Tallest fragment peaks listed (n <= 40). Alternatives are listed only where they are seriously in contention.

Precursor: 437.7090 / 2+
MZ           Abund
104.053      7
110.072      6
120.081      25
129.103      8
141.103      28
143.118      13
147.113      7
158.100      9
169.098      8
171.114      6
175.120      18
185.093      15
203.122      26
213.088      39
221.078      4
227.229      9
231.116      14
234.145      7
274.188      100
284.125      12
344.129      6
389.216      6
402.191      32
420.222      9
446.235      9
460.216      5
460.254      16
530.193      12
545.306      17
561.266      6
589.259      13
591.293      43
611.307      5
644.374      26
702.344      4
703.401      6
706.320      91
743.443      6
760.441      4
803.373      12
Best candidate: APDMADVR (0.99)
Modifications: none | Formula: C35H59N11O13S | Bonds covered: 7 of 7 | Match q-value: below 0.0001 | Protein's organism: Danio rerio | Neutral mass: 873.403 Da | Order taken from the database: none
Ions assigned: 175.120 y1; 274.188 y2; 389.216 y3; 460.254 y4; 591.293 y5; 706.320 y6; 803.373 y7; 402.191 y7^2; 169.098 b2; 284.125 b3; 141.103 a2; 185.093 int PD-CO; 213.088 int PD; 344.129 int PDM; 530.193 int PDMAD; 104.053 imm M

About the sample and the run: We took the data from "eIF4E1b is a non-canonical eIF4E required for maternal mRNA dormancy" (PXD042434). Source species: Danio rerio. Protease used: trypsin. Ions fragmented via HCD.